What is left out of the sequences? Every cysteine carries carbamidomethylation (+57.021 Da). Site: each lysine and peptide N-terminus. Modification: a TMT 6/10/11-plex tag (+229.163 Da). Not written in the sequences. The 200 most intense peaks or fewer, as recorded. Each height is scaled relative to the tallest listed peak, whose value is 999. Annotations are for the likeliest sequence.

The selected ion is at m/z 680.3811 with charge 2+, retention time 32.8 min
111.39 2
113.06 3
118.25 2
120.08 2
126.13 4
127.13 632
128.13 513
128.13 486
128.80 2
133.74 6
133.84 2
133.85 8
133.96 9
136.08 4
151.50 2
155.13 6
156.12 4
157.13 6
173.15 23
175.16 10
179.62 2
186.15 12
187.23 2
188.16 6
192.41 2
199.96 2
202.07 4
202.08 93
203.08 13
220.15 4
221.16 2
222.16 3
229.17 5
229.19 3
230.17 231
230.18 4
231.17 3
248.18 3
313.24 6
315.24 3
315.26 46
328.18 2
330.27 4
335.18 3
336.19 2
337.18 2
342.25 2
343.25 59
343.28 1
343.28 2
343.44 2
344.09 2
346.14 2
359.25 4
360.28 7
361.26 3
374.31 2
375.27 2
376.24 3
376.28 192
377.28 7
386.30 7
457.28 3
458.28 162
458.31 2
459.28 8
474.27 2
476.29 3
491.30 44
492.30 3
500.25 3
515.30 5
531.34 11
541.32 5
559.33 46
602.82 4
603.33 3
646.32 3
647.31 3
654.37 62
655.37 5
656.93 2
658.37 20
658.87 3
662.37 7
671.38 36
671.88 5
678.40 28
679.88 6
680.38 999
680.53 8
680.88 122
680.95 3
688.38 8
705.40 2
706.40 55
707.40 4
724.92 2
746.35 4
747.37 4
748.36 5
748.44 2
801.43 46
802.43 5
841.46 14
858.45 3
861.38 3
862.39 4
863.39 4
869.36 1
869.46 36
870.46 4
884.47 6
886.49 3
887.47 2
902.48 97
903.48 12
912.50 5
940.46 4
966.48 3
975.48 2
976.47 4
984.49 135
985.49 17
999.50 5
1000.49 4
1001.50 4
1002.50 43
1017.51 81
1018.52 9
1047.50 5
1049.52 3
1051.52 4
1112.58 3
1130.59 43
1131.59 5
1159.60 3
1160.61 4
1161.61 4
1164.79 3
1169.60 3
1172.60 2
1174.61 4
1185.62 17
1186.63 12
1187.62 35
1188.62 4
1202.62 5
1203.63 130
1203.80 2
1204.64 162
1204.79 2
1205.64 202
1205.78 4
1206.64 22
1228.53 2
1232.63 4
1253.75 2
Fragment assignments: p^2 = 680.38, tag reporter = 127.13, tag reporter = 128.13, tag reporter = 128.13, tag ion = 230.17, y1 = 376.28, b2 = 458.28, b6 = 984.49, p^2+i = 680.88, y5 = 902.48, y6 = 1017.51, y3 = 654.37, b1 = 343.25, b4 = 706.40, y4 = 801.43, b3 = 559.33, a1 = 315.26, y2 = 491.30, p-H2O^2 = 671.38, b5 = 869.46, a4 = 678.40, b6+i = 985.49, a5 = 841.46, y5+i = 903.48, a3 = 531.34, y6+i = 1018.52, b2+i = 459.28, b4-H2O = 688.38, y1+i = 377.28, y5-H2O = 884.47, b3-H2O = 541.32, y6-H2O = 999.50, y3+i = 655.37, p-H2O^2+i = 671.88, y4+i = 802.43, y1-NH3 = 359.25, b4+i = 707.40, tag reporter = 126.13, y6-NH3 = 1000.49, b5+i = 870.46, imm Y = 136.08, y2+i = 492.30, tag ion+i = 231.17, b6-H2O = 966.48, y2-NH3 = 474.27, imm F = 120.08
Assignment: LDTFYDK
Conf.: 99%
Alternatives: nothing close
Mods: only the fixed ones | Molecular formula: C58[13C]8H100N10[15N]2O18 | Calculated monoisotopic mass: 1358.7488 Da | Mass error: -0.8 ppm | Bonds covered: 6 of 6

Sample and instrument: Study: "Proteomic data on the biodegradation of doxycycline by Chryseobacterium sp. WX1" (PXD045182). Biological source: Chryseobacterium sp. P567. Recorded for this sample: strain: WX1; material: cells; time: 24 h; medium: doxycycline degradation medium. Proteins were proteolysed with trypsin. Instrument used: Orbitrap Exploris 480. Fragmentation used: HCD.